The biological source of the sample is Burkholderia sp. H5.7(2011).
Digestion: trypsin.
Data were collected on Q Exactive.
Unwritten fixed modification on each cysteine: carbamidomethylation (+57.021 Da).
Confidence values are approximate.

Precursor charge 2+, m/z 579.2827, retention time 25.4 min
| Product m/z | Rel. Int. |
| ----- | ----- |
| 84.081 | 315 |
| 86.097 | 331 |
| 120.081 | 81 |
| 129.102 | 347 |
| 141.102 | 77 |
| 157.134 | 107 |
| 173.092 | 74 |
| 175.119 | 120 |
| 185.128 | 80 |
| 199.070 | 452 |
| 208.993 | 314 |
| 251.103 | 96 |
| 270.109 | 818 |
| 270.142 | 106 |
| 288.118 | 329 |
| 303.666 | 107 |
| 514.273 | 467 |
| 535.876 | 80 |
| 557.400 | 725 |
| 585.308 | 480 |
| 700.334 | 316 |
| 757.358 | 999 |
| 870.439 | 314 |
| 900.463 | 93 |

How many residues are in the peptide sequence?
13 residues long.

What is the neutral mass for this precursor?
Take the m/z, subtract 1.00728, multiply what remains by 2, and you get 1156.551 Da.

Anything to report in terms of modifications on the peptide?
No, nothing to report.

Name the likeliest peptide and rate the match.
1. DTALGDAPGGGAR | confident, 99%

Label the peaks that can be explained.
imm(L/I) (86.097) | int AL-CO (157.134) | int TA (173.092) | y(1) (175.119) | int AL (185.128) | b(2)-H2O (199.070) | b(3)-H2O (270.109) | b(3) (288.118) | y(6) (514.273) | y(7) (585.308) | y(8) (700.334) | y(9) (757.358) | y(10) (870.439)

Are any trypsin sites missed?
The peptide contains none.

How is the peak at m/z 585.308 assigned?
Identity of m/z 585.308: y(7) - the last 7 residues (APGGGAR), charge 1+.